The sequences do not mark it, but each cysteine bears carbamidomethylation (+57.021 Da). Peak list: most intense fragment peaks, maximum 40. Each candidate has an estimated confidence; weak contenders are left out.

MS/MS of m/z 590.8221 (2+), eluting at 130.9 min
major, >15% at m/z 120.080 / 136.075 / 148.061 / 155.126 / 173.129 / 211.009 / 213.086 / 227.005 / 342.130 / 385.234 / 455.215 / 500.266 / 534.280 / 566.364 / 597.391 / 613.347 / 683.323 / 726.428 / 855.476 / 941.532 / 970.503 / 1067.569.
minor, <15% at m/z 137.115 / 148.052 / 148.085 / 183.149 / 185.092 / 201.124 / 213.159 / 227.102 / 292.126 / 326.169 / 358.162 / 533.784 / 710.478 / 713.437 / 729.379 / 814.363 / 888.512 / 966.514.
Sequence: IPDEIIDMVK[Label:13C(6)15N(2)] (confidence 99%)
Modifications: a heavy SILAC label on K10; Chemical formula: C46[13C]6H89N9[15N]2O17S; Theoretical neutral mass: 1179.6301 Da; Precursor mass error: -0.3 ppm; Matched intensity: 58%; Source protein: U6 snRNA-associated Sm-like protein LSm4 (LSM4, Q9Y4Z0); Taxon: Homo sapiens; Order not fixed by the main ion series: M8-V9
Fragment assignments:
137.12: y1-H2O
155.13: y1
183.15: a2
185.09: internal PD-CO
213.09: internal PD
326.17: b3
342.13: internal PDE
358.16: internal DEI
385.23: y3
455.22: b4
500.27: y4
534.28: y9 2+
613.35: y5
683.32: internal PDEIID
726.43: y6
855.48: y7
970.50: y8
1067.57: y9

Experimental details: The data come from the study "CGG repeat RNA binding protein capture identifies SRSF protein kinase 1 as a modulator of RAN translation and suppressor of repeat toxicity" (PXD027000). The origin of the sample is Homo sapiens. Experimental condition: strain: HEK293T; material: cells; extract: FLAG pull-down of PP7-tagged RNA. Proteolytic enzyme: trypsin. Setup: Orbitrap Fusion, HCD.